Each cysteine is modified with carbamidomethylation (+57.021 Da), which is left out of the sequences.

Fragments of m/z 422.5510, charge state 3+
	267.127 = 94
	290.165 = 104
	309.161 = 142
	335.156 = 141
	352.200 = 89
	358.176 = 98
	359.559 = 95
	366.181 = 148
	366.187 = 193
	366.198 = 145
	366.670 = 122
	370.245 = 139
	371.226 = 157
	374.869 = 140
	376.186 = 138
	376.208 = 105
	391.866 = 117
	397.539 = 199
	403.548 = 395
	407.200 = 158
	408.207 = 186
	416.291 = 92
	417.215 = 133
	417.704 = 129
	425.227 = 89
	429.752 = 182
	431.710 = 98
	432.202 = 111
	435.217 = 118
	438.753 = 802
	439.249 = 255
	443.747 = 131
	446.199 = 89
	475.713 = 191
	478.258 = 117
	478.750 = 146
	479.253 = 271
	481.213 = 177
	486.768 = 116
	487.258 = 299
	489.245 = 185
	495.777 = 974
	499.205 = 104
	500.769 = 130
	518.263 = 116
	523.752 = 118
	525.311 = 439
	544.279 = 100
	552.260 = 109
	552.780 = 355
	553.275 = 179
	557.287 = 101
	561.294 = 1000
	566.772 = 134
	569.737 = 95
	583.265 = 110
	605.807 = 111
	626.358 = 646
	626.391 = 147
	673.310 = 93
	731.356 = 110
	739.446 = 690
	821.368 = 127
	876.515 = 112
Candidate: GSMNHLTHQLK
Probability: 0.99
Could also be: n/a
Modified residues: none | Molecular formula: C53H88N18O16S | Error: -2.7 ppm | Bond coverage: 6 of 10 | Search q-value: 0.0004 | Neutral mass: 1264.631 Da
Interpreted peaks: y3-H2O at 370.245; y3-NH3 at 371.226; y7-H2O²⁺ at 429.752; y7²⁺ at 438.753; y8-H2O²⁺ at 486.768; y8-NH3²⁺ at 487.258; y8²⁺ at 495.777; y4 at 525.311; y9-NH3²⁺ at 552.780; y9²⁺ at 561.294; y5 at 626.358; y6 at 739.446

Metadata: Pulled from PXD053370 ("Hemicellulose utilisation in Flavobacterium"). The sample originates from Flavobacterium sp. F52. Experimental condition: strain: DSM2064 (UW101); material: whole cells; medium: minimal A medium with glucose. The proteins had been digested by trypsin. These spectra were measured on Orbitrap Fusion.